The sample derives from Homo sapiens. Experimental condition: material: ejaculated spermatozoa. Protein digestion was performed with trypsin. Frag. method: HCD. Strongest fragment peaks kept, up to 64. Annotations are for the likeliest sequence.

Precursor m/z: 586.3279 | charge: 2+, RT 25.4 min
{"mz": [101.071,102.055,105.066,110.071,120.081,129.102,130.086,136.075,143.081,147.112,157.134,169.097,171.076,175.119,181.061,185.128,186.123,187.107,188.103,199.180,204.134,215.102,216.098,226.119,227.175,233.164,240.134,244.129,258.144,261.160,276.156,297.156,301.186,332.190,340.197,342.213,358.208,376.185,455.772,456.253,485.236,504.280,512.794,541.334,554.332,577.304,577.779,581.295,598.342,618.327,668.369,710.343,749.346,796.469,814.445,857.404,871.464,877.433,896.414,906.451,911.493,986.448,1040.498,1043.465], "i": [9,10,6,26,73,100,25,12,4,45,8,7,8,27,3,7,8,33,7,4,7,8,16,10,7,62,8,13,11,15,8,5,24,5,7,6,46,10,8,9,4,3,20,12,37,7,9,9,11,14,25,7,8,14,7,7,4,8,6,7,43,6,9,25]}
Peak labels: [(120.08, "imm(F)"), (129.10, "y1-H2O+"), (130.09, "y1-NH3+"), (147.11, "y1+"), (186.12, "y2-H2O+"), (187.11, "y2-NH3+"), (204.13, "y2+"), (233.16, "a2+"), (244.13, "N(+0.98)K internal"), (261.16, "b2+"), (301.19, "y3+"), (340.20, "y4-H2O+"), (358.21, "y4+"), (376.19, "b3+"), (456.25, "y9++"), (504.28, "b4+"), (512.79, "y10++"), (554.33, "y6+"), (618.33, "b5+"), (668.37, "y7+"), (796.47, "y8+"), (814.45, "b7+"), (871.46, "b8+"), (911.49, "y9+")]
Suggested sequence: FLN(+0.98)KNPVGPGK, probability 99%
Modified residues: deamidation on N3
Chemical formula: C54H86N14O15
Theoretical neutral mass: 1170.6397 Da
Precursor mass error: +1.3 ppm
Explained intensity: 64%
Backbone bonds with an ion: 9 of 10
Organism: Homo sapiens
Measured neutral mass: 1170.641 Da
Residues whose order the peaks leave open: P6-V7